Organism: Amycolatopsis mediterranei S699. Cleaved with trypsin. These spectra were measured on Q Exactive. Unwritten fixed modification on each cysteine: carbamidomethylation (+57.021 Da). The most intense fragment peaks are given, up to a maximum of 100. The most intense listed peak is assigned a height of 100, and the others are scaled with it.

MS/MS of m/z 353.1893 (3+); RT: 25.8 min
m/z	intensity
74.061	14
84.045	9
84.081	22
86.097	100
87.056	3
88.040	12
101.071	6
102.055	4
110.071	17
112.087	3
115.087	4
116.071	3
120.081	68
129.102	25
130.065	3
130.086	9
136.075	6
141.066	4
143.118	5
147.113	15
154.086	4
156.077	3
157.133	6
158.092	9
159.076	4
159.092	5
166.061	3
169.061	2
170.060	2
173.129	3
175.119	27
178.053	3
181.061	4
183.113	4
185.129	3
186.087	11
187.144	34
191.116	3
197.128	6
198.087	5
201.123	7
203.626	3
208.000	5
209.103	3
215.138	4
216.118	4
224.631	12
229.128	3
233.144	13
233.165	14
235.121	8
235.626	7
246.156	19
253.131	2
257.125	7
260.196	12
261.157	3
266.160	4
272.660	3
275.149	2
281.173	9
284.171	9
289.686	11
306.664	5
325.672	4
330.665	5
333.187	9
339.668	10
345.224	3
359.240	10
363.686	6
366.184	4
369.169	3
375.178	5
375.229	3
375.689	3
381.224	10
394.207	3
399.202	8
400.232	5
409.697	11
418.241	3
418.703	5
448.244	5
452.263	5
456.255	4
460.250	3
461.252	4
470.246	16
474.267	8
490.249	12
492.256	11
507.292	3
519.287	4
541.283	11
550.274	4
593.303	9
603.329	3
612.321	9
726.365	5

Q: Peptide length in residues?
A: It contains 10 residues.

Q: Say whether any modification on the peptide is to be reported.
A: Nope.

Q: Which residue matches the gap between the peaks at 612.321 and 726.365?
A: Spacing 114.044 -> asparagine (N), residue mass 114.043.

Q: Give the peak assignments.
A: {"Imm-L/I": 86.097, "Imm-F": 120.081, "y1": 175.119, "Imm-H": 110.071, "y4": 470.246, "a2": 233.165, "y5": 541.283, "y1-NH3": 158.092, "y3": 333.187, "y6": 612.321, "y8++": 399.202, "y4++": 235.626, "internal-ANA": 257.125, "y7++": 363.686, "y7": 726.365, "y6++": 306.664, "Imm-N": 87.056, "Imm-R-NH3": 112.087, "b2": 261.157}

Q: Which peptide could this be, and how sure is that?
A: FLANAAHASR
ID confidence: secure
Alternatives: none in contention

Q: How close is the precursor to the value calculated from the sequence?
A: Expected m/z 353.1894; deviation -0.4 ppm.